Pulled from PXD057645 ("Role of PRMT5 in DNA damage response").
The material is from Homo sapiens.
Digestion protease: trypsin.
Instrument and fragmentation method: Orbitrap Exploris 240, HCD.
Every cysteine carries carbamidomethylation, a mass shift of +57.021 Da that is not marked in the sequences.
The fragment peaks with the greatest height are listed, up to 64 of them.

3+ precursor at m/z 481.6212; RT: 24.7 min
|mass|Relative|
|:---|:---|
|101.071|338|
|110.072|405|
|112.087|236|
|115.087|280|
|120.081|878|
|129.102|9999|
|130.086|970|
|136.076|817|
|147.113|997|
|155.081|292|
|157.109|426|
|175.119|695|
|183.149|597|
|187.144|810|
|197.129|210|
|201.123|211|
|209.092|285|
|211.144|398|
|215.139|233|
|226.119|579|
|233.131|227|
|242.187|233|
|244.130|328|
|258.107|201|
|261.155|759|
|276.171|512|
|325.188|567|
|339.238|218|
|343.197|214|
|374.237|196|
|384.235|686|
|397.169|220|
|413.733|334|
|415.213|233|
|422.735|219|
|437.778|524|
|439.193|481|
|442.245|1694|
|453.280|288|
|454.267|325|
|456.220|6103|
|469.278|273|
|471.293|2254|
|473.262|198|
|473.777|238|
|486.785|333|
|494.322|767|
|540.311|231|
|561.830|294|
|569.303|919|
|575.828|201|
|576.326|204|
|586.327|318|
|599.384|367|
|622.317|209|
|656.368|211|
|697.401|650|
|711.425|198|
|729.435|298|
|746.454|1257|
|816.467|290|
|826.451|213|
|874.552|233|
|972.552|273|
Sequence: RPSDIKFKPLNK
Probability correct: 99%
Modifications: none
Precursor mass error: +0.9 ppm
Matched intensity: 73%
Backbone bonds with an ion: 8 of 11
Source protein: Phenylalanine--tRNA ligase beta subunit (FARSB, Q9NSD9)
Protein positions: 177-188
Taxon: Homo sapiens
Observed mass: 1441.842 Da
Order taken from the database: R1-D4
Peak identities: 112.09 is R-NH3 immonium | 120.08 is F immonium | 129.10 is y1-H2O | 130.09 is y1-NH3 | 147.11 is y1 | 183.15 is int(PL-CO) | 211.14 is int(PL) | 242.19 is int(IK) | 244.13 is y2-NH3 | 261.16 is y2 | 276.17 is int(KF) | 325.19 is int(PLN) | 339.24 is int(KPL) | 374.24 is y3 | 413.73 is b7-H2O 2+ | 422.74 is b7 2+ | 437.78 is y7 2+ | 439.19 is b4-NH3 | 453.28 is y4-H2O | 454.27 is y4-NH3 | 456.22 is b4 | 471.29 is y4 | 486.79 is b8 2+ | 494.32 is y8 2+ | 569.30 is b5 | 599.38 is y5 | 697.40 is b6 | 729.44 is y6-NH3 | 746.45 is y6 | 826.45 is b7-H2O | 874.55 is y7 | 972.55 is b8